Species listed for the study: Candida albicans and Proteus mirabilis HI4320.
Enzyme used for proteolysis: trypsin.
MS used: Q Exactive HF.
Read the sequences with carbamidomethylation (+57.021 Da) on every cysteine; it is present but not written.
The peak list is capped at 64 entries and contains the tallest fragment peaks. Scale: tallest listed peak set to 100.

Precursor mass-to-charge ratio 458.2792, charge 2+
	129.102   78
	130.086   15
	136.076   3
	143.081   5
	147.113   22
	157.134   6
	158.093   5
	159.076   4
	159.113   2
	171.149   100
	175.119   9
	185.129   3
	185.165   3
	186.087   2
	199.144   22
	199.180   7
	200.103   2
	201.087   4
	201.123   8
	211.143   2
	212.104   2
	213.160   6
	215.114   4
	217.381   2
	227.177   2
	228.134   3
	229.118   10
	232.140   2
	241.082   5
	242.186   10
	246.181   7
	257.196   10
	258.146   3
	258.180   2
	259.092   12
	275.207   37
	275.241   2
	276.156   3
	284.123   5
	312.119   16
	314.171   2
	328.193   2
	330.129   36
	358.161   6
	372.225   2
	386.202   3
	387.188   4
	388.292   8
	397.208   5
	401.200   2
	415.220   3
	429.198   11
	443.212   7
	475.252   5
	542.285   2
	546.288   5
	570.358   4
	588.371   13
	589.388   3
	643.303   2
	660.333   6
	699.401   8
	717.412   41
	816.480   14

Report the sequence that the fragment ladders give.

With a charge of 2+, the precursor at m/z 458.2792 amounts to 914.544 Da as a neutral molecule.

y series (read from the C-terminus; start 19.018, water plus a proton):
y1 147.113: +128.095 = K
y2 275.207: +128.094 = K
y3 388.292: +113.085 = L/I
y5 588.371: +200.079 = a gap, perhaps A + E
y6 717.412: +129.041 = E
y7 816.480: +99.068 = V
Step from the last y ion to MH+: 99.07 = V

Partial sequence: VVE[200.079]LKK. L = Leu or Ile.

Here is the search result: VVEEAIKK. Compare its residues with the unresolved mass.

EA weighs 200.080, for the gap of 200.079.
Total: 914.544 Da calculated, 914.544 Da from the precursor.

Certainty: almost certain
Fragment ions: 129.102: y1-H2O; 130.086: y1-NH3; 147.113: y1; 157.134: internal AI-CO; 171.149: a2; 185.129: internal AI; 199.144: b2; 201.087: internal EA; 201.123: internal VE-CO; 229.118: internal VE; 241.082: internal EE-H2O; 242.186: internal IK; 257.196: y2-H2O; 258.180: y2-NH3; 259.092: internal EE; 275.207: y2; 312.119: internal EEA-H2O; 314.171: internal EAI; 330.129: internal EEA; 358.161: internal VEE; 388.292: y3; 429.198: internal VEEA; 443.212: internal EEAI; 570.358: y5-H2O; 588.371: y5; 699.401: y6-H2O; 717.412: y6; 816.480: y7